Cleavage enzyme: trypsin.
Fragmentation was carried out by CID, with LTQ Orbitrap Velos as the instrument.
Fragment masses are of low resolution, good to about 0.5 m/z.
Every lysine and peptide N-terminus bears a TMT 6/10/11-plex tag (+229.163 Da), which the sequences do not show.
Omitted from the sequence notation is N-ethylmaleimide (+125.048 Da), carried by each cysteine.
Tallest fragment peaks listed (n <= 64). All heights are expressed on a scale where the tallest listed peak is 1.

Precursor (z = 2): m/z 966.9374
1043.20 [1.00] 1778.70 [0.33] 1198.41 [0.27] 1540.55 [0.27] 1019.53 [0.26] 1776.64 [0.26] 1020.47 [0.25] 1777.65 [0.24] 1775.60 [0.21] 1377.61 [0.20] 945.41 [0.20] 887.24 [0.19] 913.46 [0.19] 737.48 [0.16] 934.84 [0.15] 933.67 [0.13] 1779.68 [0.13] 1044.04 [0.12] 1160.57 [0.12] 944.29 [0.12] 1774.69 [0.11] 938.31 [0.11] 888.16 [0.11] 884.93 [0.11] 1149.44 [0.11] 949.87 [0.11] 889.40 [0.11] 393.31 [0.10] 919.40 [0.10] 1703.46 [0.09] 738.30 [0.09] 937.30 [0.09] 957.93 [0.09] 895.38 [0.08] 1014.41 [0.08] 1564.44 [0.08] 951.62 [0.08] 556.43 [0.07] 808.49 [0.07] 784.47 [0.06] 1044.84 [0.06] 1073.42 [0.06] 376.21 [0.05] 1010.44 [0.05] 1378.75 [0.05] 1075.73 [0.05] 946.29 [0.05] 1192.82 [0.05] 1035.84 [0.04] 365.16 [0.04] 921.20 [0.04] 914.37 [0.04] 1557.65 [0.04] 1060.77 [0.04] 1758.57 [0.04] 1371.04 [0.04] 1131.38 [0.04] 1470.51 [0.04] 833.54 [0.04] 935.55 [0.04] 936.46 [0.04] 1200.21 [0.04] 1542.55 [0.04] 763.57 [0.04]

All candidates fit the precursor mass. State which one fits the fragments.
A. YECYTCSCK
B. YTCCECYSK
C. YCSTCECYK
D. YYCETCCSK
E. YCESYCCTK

D

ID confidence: high, 99%
Assigned peaks: a(1)+ at 365.16 | y(1)+ at 376.21 | b(1)+ at 393.31 | b(2)+ at 556.43 | b(3)+ at 784.47 | b(4)-H2O+ at 895.38 | b(4)+ at 913.46 | b(4)+ M+1 at 914.37 | y(4)+ at 919.40 | prec-H2O++ at 957.93 | b(5)+ at 1014.41 | y(6)-H2O+ at 1131.38 | y(6)+ at 1149.44 | y(7)+ at 1377.61 | y(7)+ M+1 at 1378.75 | b(7)+ at 1470.51 | y(8)+ at 1540.55 | b(8)+ at 1557.65